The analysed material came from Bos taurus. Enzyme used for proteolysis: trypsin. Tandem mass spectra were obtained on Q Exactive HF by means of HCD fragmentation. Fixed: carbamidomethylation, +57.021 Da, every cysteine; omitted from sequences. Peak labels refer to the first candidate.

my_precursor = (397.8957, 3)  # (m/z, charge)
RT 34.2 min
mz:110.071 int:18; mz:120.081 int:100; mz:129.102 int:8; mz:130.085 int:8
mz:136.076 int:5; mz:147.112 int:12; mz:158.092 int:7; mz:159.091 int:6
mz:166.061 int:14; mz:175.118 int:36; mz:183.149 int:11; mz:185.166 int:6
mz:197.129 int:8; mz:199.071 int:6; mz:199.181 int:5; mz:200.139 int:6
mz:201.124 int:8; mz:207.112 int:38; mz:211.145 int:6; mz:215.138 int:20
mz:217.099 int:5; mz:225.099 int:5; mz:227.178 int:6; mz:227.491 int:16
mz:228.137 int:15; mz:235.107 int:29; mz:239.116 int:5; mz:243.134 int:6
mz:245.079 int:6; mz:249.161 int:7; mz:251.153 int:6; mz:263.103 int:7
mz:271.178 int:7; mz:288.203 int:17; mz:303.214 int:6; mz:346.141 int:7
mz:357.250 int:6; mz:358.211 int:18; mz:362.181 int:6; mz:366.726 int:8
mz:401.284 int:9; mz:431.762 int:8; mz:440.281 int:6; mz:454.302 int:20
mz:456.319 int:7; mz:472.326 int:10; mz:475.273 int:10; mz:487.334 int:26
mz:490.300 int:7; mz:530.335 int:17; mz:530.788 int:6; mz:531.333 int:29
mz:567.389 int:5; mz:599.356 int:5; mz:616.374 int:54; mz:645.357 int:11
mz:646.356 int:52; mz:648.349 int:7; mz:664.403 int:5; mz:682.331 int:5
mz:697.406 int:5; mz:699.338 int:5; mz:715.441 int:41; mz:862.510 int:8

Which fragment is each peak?
immonium F 120.081, y1-NH3 158.092, y1 175.118, y3-NH3^2 200.139, a2 215.138, b2 243.134, y2 303.214, y7^2 431.762, y8^2 475.273, y4 487.334, y9-H2O^2 530.788, y5-NH3 599.356, y5 616.374, y6 715.441, y7 862.510

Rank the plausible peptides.
IESFVEALKR
Probability correct: 0.99
Alternatives: -

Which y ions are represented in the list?
y1, y2, y4, y5, y6, y7 and y8.

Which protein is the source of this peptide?
Translation initiation factor eIF2B subunit beta (EIF2B2, Q5E9B4), residues 15 to 24.

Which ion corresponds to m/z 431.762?
The peak at m/z 431.762 is assigned to y7^2, which represents the last 7 residues (FVEALKR), charge 2+.

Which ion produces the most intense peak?
m/z 120.081, ion immonium F, the immonium ion of phenylalanine.